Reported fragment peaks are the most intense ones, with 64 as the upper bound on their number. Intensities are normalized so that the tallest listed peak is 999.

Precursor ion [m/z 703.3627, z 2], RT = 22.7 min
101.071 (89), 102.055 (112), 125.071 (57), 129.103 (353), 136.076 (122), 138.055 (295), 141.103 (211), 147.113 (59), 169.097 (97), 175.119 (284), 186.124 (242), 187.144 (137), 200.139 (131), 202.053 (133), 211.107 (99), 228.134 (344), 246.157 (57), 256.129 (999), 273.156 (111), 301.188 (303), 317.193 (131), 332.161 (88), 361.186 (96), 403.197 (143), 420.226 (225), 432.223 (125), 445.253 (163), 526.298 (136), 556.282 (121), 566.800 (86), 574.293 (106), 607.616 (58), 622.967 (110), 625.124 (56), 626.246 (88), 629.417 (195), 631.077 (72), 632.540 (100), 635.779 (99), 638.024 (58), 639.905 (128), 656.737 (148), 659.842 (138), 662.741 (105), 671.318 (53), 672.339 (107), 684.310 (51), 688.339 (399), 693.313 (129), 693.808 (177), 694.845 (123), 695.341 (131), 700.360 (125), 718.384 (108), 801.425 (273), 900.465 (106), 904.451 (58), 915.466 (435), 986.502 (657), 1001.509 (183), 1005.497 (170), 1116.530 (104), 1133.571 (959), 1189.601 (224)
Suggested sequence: SK[Carbamidomethyl]FANLNEQAAR
Confidence in the match: 0.50
Lower-ranked matches: [Carbamidomethyl]-SKFANLNEQAAR (0.25)
Localization is not certain.
Neutral mass: 1404.711 Da
Matched peaks (best match): {"y1 +R": 175.119, "y2 +A": 246.157, "y3 +A": 317.193, "y4 +Q": 445.253, "y5 +E": 574.293, "y6 +N": 688.339, "y7 +L": 801.425, "y8 +N": 915.466, "y9 +A": 986.502, "y10 +F": 1133.571, "y11++ +K[Carbamidomethyl]": 659.842, "b2 +SK[Carbamidomethyl]": 273.156, "b3 +F": 420.226, "b6 +ANL": 718.384, "y5-H2O": 556.282, "y6-NH3": 671.318, "y10-NH3": 1116.530, "b2-NH3": 256.129, "b3-NH3": 403.197, "p-NH3++": 694.845, "NL-CO internal": 200.139, "NL internal": 228.134, "imm Q": 101.071, "imm E": 102.055, "p-NH3++ M+1": 695.341}

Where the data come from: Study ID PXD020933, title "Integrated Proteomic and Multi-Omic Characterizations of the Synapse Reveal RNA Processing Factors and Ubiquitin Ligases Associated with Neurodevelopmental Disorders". The study covers Homo sapiens and Mus musculus. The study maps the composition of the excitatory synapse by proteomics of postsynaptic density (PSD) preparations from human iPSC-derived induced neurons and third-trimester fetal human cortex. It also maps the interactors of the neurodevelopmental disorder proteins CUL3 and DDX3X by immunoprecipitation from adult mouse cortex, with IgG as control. Digestion enzyme: trypsin. Spectra were recorded on Q Exactive using HCD fragmentation.